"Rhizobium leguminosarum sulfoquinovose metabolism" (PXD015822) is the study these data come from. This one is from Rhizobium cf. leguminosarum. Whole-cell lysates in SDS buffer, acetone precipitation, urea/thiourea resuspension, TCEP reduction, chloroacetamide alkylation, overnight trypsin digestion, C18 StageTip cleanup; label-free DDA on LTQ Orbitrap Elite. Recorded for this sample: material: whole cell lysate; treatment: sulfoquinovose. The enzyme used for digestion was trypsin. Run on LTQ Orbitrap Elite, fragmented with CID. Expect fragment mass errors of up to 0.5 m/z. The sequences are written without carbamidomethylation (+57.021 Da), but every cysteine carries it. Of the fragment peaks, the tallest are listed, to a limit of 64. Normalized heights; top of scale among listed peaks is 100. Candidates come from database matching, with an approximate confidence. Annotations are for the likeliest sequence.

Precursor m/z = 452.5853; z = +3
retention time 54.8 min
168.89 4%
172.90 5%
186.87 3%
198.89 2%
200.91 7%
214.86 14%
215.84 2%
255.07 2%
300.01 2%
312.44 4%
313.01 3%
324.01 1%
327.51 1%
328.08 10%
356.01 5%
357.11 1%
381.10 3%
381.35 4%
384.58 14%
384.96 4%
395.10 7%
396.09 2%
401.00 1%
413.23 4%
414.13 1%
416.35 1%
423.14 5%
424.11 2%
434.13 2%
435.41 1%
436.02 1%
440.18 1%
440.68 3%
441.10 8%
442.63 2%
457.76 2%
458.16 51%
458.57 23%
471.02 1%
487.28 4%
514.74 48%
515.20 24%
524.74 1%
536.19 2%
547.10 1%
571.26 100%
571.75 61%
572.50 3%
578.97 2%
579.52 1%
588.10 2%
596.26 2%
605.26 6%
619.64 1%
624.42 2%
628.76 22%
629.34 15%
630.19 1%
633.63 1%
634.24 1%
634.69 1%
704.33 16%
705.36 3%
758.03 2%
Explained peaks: 214.86: b2; 328.08: b3; 356.01: y6++; 384.58: y7++; 423.14: b4-H2O; 441.10: b4; 458.16: y8++; 487.28: y4; 514.74: y9++; 571.26: y10++; 624.42: y5; 628.76: y11++; 704.33: a7
Proposed sequence: VDLIFGSHAQLR (prob. 0.99)
PTMs: none
Elemental formula: C61H98N18O17
Precursor mass error: -1.2 ppm
Explained intensity: 56%
Bonds covered: 8 of 11
Protein: Catalase-peroxidase (katG, A0A7Y2R565)
Protein positions: 680-691
Measured neutral mass: 1354.734 Da
Stretches of unproven order: A9-R12